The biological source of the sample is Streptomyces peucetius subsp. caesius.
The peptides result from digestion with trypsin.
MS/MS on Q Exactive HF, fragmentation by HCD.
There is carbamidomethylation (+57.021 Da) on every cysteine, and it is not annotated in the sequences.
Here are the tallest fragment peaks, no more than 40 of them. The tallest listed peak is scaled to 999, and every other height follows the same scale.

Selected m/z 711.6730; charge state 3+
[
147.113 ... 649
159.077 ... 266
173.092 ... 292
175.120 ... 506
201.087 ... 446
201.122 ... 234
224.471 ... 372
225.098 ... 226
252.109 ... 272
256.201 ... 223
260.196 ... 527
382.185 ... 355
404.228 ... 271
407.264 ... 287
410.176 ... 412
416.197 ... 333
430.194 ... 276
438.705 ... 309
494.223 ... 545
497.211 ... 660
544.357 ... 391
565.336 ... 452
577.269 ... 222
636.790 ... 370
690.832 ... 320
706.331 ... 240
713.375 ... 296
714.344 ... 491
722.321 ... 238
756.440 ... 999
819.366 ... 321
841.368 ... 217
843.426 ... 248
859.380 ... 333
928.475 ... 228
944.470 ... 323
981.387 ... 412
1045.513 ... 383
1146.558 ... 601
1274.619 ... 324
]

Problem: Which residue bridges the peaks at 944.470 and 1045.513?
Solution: A gap of 101.043 fits threonine (T), residue mass 101.048.

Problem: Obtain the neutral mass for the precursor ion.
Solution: Multiplying (m/z − 1.00728) by 3 gives a neutral mass of 2131.997 Da.

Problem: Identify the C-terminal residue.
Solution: K (lysine).

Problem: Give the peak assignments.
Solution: y1+ (147.113), y2+ (260.196), y3+ (407.264), y5+ (565.336), y7+ (843.426), y8+ (944.470), y9+ (1045.513), y10+ (1146.558), y11+ (1274.619), b2+ (159.077), b4+ (410.176), b5+ (497.211), b8+ (722.321), b9+ (859.380), b9++ (430.194), b10++ (494.223), b9-H2O+ (841.368), b13-H2O++ (636.790), a4+ (382.185), internal-HS (225.098), internal-NH (252.109)

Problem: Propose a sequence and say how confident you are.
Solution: SANHSPAGHQTTTYDSAFLK
Confidence: 99%